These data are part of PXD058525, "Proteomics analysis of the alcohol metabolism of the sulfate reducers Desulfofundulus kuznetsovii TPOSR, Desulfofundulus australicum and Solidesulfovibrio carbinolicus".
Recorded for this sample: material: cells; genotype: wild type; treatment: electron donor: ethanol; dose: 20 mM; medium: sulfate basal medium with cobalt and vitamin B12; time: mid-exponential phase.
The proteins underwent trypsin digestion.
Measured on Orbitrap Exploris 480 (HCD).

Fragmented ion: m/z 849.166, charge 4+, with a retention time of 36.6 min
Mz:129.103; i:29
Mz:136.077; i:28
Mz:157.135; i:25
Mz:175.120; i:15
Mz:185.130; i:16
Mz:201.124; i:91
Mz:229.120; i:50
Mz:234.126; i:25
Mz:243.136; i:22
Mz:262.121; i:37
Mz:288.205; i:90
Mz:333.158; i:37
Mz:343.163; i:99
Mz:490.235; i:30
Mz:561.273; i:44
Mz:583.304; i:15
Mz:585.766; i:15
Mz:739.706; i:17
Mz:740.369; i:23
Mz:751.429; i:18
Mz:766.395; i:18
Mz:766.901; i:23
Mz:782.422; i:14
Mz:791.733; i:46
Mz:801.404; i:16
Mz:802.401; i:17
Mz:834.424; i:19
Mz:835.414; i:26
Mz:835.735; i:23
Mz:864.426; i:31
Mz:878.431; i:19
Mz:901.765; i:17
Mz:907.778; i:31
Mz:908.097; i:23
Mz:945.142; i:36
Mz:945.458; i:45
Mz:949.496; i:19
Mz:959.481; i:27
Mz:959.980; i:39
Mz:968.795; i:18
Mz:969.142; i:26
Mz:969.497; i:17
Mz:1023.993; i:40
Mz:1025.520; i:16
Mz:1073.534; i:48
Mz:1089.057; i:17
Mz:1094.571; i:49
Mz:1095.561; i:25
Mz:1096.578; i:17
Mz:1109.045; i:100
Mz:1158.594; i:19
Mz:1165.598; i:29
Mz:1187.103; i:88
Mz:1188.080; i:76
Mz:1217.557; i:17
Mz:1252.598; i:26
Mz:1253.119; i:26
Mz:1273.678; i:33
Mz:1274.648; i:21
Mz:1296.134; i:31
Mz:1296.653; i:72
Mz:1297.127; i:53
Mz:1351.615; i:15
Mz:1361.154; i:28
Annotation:
136.08  immonium Y
157.14  internal AL-CO
175.12  y1
185.13  internal AL
201.12  a2
229.12  b2
234.13  internal NF-CO
243.14  internal LE
262.12  internal NF
288.21  y2
333.16  internal NFA
343.16  b3
490.24  b4
561.27  b5
583.30  y10^2
739.71  y19^3
782.42  y6
791.73  y21^3
834.42  y14^2
835.41  y22^3
864.43  y23^3
945.14  y25^3
959.48  y16^2
959.98  y16^2 iso1
968.80  y26^3
1023.99  y17^2
1073.53  y18^2
1094.57  y9
1109.05  y19^2
1158.59  y20^2
1165.60  y10
1187.10  y21^2
1252.60  y22^2
1296.13  y23^2
Proposed peptide: DINFALESMGVAVEYSHHEVAPSQHEIDLR [secure, 99%]
PTMs: none | Calculated mass: 3392.6096 Da | Bonds covered: 18 of 29 | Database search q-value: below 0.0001 | Protein: Glutamine synthetase (C3Y92_17390, A0A4P6HRP6) | Neutral mass: 3392.635 Da | Residues the ladder does not order: D1-I2, L6-E7, Y15-S16, H17-V20, P22-Q24, H25-D28